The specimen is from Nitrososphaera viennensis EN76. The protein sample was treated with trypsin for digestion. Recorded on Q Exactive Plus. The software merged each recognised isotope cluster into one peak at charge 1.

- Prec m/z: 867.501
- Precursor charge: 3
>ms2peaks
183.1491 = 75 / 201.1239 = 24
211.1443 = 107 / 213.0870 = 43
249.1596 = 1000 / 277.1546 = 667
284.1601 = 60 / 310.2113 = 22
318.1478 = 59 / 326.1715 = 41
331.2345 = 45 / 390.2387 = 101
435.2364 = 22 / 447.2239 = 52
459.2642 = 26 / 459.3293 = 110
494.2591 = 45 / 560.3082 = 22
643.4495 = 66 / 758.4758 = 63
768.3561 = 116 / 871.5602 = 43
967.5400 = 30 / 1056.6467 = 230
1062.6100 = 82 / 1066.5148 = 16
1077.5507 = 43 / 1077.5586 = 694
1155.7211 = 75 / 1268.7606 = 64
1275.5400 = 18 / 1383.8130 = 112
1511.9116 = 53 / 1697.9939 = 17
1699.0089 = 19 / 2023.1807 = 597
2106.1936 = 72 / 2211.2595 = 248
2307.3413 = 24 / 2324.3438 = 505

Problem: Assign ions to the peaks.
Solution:
mz,ion
331.2345,y3
459.3293,y4
643.4495,y6
758.4758,y7
871.5602,y8
1056.6467,y10
1383.8130,y13
1511.9116,y14
2023.1807,y19
1062.6100,y20^2+
2211.2595,y21
2324.3438,y22
277.1546,b2
390.2387,b3
201.1239,y2-17
459.2642,b4-18
560.3082,b5-18
249.1596,a2
213.0870,internal PD
326.1715,internal PDI

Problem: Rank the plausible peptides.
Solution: YILSTPDISVKDLVGQIDAIKIAK
Reliability: almost certain
Also possible: -

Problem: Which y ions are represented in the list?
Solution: y3, y4, y6, y7, y8, y10, y13, y14, y19, y20, y21 and y22.

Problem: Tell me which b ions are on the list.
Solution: b2 and b3.

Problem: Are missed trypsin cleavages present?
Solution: 2, C-terminal to K11 and K21.

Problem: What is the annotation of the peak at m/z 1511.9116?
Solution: The identity of the m/z 1511.9116 peak is y14: the last 14 residues (KDLVGQIDAIKIAK), charge 1+.